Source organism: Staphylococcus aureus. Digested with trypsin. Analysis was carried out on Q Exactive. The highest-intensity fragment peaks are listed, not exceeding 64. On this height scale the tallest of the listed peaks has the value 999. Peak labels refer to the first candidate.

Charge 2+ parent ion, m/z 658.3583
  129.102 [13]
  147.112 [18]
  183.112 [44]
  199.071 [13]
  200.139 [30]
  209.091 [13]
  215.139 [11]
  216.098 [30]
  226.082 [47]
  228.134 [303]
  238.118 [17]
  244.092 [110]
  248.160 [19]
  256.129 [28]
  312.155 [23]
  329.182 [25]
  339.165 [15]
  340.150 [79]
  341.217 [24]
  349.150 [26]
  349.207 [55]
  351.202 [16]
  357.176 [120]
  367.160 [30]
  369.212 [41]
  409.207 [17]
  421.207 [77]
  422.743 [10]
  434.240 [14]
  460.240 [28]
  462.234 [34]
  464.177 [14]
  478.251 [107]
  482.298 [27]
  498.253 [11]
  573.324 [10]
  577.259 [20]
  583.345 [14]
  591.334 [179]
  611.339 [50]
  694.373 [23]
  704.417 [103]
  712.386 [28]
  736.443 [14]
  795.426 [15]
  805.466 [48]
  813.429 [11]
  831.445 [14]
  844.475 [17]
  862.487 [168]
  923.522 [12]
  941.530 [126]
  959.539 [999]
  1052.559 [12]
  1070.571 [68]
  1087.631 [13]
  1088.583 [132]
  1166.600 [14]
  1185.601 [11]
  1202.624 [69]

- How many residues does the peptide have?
  It contains 12 residues.

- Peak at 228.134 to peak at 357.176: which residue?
  Delta = 129.042; match: glutamate (E) (residue mass 129.043).

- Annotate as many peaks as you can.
  129.102	y1-18
147.112	y1
200.139	a2
215.139	int. TI
216.098	int. NE-28
226.082	int. NE-18
228.134	b2
238.118	int. PGT-18
244.092	int. NE
248.160	y2
256.129	int. PGT
329.182	a3
339.165	b3-18
340.150	b3-17
349.207	y3
357.176	b3
369.212	int. PGTI
422.743	y8-18^2+
460.240	y4-18
478.251	y4
482.298	int. PGTII
573.324	y5-18
591.334	y5
611.339	int. PGTIIE
704.417	y6
805.466	y7
844.475	y8-18
862.487	y8
941.530	y9-18
959.539	y9
1070.571	y10-18
1088.583	y10
1185.601	y11-17
1202.624	y11

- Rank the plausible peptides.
  INEPGTIIETTK
Confidence: 0.99